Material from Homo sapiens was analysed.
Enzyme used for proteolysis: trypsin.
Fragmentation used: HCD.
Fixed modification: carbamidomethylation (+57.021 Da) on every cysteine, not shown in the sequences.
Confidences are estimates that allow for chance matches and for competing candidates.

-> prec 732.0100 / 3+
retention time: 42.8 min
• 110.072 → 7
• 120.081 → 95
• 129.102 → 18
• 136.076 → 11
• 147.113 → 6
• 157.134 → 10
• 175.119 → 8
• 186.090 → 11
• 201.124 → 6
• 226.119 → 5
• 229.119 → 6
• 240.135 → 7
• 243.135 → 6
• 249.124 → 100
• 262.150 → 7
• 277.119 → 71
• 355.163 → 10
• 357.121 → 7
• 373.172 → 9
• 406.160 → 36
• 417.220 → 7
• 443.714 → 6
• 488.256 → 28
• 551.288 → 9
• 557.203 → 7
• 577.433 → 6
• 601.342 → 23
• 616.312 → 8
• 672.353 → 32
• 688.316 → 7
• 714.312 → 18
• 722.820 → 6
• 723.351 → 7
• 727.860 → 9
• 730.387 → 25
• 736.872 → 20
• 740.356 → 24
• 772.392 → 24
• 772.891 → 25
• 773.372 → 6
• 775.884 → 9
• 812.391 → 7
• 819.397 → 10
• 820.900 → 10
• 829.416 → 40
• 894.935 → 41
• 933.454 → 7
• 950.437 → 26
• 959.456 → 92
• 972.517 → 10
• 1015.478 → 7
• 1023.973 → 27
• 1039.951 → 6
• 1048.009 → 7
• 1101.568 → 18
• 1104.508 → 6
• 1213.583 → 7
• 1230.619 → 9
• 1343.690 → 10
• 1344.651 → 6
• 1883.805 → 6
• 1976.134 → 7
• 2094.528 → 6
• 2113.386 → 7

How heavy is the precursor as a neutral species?
Subtract 1.00728 from the m/z and multiply the result by 3: 2193.008 Da.

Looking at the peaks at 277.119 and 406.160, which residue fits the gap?
Peak-to-peak difference 129.041; matches glutamate (E), residue mass 129.043.

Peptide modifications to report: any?
No.

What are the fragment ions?
y1 = 175.119, y3 = 417.220, y4 = 488.256, y5 = 601.342, y6 = 730.387, y8 = 972.517, y9 = 1101.568, y9++ = 551.288, y10 = 1230.619, y11 = 1343.690, y11++ = 672.353, y12++ = 736.872, y13++ = 772.392, y14++ = 829.416, y15++ = 894.935, y16++ = 959.456, y17++ = 1023.973, b2 = 277.119, b3 = 406.160, y10-NH3 = 1213.583, y12-H2O++ = 727.860, y14-NH3++ = 820.900, y16-H2O++ = 950.437, y17-NH3++ = 1015.478, a2 = 249.124, internal EL = 243.135, imm. F = 120.081, y13++ isotope = 772.891

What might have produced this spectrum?
FEEMNAELEENKELAQNR (prob. 0.99)

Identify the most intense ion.
m/z 249.124 is a2: the first 2 residues (FE), charge 1+, minus CO.

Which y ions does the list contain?
y1, y3, y4, y5, y6, y8, y9, y10, y11, y12, y13, y14, y15, y16 and y17.